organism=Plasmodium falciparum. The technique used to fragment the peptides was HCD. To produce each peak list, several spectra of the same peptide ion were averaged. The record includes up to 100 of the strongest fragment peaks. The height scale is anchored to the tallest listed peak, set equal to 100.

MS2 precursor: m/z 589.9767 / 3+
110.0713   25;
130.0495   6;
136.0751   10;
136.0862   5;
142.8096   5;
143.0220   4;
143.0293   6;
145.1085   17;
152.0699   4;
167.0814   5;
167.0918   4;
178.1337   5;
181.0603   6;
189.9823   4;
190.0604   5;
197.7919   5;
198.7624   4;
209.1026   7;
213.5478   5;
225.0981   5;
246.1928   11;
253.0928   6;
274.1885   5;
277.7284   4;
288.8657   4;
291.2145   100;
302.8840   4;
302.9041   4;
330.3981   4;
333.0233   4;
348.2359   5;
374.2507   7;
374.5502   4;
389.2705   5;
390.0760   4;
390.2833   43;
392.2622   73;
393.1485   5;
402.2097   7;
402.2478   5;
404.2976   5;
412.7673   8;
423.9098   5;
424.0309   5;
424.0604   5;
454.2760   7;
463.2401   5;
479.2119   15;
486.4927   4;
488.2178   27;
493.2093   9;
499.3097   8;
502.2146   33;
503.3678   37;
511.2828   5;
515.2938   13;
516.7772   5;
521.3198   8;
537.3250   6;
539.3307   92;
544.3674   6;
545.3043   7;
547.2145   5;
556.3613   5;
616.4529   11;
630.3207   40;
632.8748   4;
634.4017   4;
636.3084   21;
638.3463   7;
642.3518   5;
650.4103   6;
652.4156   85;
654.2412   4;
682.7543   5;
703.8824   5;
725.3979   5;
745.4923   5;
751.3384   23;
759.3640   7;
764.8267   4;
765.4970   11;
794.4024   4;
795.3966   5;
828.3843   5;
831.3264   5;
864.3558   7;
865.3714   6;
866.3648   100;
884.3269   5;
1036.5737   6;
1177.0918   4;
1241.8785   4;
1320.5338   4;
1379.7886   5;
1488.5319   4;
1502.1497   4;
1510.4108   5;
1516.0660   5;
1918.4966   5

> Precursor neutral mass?
Using (m/z − 1.00728) × 3, the mass is 1766.908 Da.

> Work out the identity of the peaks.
{"y1": 291.2145, "y2": 392.2622, "y3": 539.3307, "y4": 652.4156, "y5": 765.4970, "b4": 636.3084, "b5": 751.3384, "b6": 866.3648, "b7++": 502.2146, "y1-NH3": 274.1885, "y2-H2O": 374.2507, "y3-H2O": 521.3198, "y4-H2O": 634.4017, "b7-H2O++": 493.2093, "int DH-CO": 225.0981, "int DH": 253.0928, "H immonium": 110.0713, "tag ion": 145.1085}

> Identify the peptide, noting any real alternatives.
(+144.10)-NTFEDDHIIFTK(+144.10) 99%

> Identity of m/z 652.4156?
m/z 652.4156 corresponds to y4, i.e. the last 4 residues (IFTK), charge 1+.

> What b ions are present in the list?
b4, b5, b6 and b7.

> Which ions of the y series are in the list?
y1, y2, y3, y4 and y5.